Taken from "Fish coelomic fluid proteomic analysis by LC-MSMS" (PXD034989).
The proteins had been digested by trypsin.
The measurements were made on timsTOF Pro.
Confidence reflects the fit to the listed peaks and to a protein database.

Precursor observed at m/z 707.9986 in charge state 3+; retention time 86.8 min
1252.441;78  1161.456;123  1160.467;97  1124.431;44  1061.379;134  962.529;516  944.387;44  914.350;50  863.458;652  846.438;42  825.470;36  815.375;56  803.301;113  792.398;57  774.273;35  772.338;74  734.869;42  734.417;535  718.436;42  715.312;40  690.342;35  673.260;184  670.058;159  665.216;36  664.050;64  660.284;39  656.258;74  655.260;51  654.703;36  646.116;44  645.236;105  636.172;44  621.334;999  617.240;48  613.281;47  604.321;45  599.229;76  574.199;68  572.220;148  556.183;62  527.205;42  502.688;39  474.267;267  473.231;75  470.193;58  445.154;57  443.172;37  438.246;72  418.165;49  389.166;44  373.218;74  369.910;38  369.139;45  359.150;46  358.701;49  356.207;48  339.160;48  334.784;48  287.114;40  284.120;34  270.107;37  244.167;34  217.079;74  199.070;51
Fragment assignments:
373.218: y3+ +TPR
474.267: y4+ +T
621.334: y5+ +F
734.417: y6+ +L
863.458: y7+ +E
962.529: y8+ +V
217.079: b2+ +DT
617.240: b6+
803.301: b8+ +GE
1061.379: b10+ +EE
1160.467: b11+ +V
846.438: y7-NH3+
199.070: b2-H2O+
270.107: b3-H2O+
470.193: b5-H2O+
599.229: b6-H2O+
656.258: b7-H2O+
445.154: internal EGEE
Peptide matches:
1. DTAEAEGEEEVVELFTTPR, 0.99
PTMs: none; Theoretical neutral mass: 2120.9750 Da; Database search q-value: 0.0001; Neutral mass: 2120.974 Da